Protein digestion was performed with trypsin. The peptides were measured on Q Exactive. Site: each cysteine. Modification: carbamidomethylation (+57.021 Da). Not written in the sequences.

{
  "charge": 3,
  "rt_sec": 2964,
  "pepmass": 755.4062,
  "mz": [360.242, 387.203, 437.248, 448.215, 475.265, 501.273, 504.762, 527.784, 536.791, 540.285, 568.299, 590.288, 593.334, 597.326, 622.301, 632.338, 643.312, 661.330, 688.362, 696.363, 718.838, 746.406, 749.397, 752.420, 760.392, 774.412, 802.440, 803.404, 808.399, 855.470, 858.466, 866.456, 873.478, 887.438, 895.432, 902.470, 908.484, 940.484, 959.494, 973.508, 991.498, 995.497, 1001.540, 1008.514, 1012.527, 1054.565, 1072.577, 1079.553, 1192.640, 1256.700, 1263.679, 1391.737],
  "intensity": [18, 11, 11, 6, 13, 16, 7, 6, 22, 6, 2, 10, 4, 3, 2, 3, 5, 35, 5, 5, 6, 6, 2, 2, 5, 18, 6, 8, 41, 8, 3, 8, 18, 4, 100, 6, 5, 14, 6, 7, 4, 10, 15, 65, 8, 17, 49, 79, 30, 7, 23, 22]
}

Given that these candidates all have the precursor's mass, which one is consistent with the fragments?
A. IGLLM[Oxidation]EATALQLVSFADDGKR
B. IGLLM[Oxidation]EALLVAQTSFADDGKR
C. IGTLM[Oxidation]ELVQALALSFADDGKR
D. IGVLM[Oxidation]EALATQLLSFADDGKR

The answer is C.

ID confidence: very strong, 99%
Peak labels:
895.432: y8
1079.553: y10
1008.514: y9
1072.577: b10
808.399: y7
661.330: b6
1192.640: y11
1263.679: y12
1391.737: y13
360.242: y3
873.478: b8
774.412: b7
1054.565: b10-H2O
1001.540: b9
940.484: y17^2
475.265: y4
590.288: y5
855.470: b8-H2O
1256.700: b12
504.762: y9^2
802.440: y15^2
448.215: y8^2
540.285: y10^2
696.363: y13^2
643.312: b6-H2O
908.484: y17-CH4SO^2
991.498: y9-NH3
597.326: b6-CH4SO
632.338: y12^2
858.466: y16-NH3^2
749.397: parent-H2O^3